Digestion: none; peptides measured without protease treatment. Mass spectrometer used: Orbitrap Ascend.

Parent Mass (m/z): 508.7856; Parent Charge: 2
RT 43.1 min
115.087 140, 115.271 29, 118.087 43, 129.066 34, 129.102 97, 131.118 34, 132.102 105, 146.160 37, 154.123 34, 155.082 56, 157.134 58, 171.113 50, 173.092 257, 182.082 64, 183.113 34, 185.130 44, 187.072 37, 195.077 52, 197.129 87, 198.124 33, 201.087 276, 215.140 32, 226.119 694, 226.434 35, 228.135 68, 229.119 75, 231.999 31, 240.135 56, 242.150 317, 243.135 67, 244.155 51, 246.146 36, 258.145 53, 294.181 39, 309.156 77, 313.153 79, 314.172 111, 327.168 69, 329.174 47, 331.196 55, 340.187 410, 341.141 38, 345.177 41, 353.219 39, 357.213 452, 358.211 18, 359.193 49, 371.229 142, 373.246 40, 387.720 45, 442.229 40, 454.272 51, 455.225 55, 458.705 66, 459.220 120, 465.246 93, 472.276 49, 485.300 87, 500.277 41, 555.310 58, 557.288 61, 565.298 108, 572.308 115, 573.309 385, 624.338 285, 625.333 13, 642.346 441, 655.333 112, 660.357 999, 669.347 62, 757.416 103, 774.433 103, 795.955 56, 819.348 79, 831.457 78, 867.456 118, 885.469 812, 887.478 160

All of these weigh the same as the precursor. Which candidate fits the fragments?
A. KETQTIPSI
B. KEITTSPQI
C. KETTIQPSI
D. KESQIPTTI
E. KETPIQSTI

B
Matched ions (b and y): 4 for A, 8 for B, 4 for C, 4 for D and 4 for E.

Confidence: near certain
Assignments:
| m/z | ion |
|---|---|
| 660.357 | b6 |
| 885.469 | b8 |
| 226.119 | int PQ |
| 357.213 | y3 |
| 642.346 | b6-H2O |
| 340.187 | y3-NH3 |
| 242.150 | y2-H2O |
| 371.229 | b3 |
| 867.456 | b8-H2O |
| 132.102 | y1 |
| 757.416 | b7 |
| 197.129 | int IT-H2O |
| 313.153 | int SPQ |
| 243.135 | y2-NH3 |
| 555.310 | b5-H2O |
| 240.135 | b2-H2O |
| 258.145 | b2 |
| 472.276 | b4 |
| 353.219 | b3-H2O |
| 198.124 | int PQ-CO |
| 215.140 | int IT |